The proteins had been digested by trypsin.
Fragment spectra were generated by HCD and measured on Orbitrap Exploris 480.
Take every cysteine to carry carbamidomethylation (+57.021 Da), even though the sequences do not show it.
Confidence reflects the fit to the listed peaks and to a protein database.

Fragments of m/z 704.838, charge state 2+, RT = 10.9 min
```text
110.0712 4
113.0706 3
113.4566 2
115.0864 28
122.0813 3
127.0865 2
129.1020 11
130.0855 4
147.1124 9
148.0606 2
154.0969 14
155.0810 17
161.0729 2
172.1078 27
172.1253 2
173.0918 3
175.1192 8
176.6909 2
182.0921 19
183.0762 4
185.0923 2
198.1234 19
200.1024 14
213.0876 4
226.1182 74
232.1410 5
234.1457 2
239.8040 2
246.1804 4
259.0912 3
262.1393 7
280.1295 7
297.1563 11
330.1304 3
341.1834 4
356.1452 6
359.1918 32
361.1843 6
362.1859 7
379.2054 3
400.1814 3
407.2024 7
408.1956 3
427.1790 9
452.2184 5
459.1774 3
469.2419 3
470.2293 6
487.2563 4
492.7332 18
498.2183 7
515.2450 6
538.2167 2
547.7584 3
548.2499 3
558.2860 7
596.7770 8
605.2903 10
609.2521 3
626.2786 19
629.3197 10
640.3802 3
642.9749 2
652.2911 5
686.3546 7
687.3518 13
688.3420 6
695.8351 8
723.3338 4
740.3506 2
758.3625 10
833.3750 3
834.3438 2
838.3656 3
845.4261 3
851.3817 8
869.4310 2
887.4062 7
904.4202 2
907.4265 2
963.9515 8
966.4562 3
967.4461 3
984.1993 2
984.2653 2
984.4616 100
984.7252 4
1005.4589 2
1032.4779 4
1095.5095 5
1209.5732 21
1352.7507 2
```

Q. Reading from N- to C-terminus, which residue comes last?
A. Lysine [K].

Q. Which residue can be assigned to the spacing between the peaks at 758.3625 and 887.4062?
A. Delta = 129.0437; match: glutamate (E) (residue mass 129.0426).

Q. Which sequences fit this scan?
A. QAPQPEEAAQPDK
Confidence in the match: secure, 99%
Close rivals: none in contention

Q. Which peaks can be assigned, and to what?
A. y_1-18 (129.1020), y_1-17 (130.0855), y_1 (147.1124), a_2 (172.1078), b_2-18 (182.0921), b_2-17 (183.0762), internal PD-28 (185.0923), internal PQ-28 (198.1234), b_2 (200.1024), internal PD (213.0876), internal PQ (226.1182), internal EE (259.0912), y_2 (262.1393), b_3-17 (280.1295), b_3 (297.1563), internal EEA (330.1304), y_3-18 (341.1834), internal PEE (356.1452), y_3 (359.1918), internal EAAQ (400.1814), b_4-18 (407.2024), internal PEEA (427.1790), y_4-18 (469.2419), y_4-17 (470.2293), y_9^2 (492.7332), internal PEEAA (498.2183), y_10-18^2 (547.7584), y_10-17^2 (548.2499), y_5 (558.2860), y_11-17^2 (596.7770), y_11^2 (605.2903), internal PEEAAQ (626.2786), y_6 (629.3197), internal PQPEEA (652.2911), precursor-18^2 (695.8351), y_7-18 (740.3506), y_7 (758.3625), b_8-18 (833.3750), b_8 (851.3817), y_8 (887.4062), b_9-18 (904.4202), y_9-18 (966.4562), y_9 (984.4616), b_10-18 (1032.4779), y_11 (1209.5732)

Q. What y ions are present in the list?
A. y1, y2, y3, y5, y6, y7, y8, y9 and y11.

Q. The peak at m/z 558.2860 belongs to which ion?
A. The ion at m/z 558.2860 is y_5, corresponding to the last 5 residues (AQPDK), charge 1+.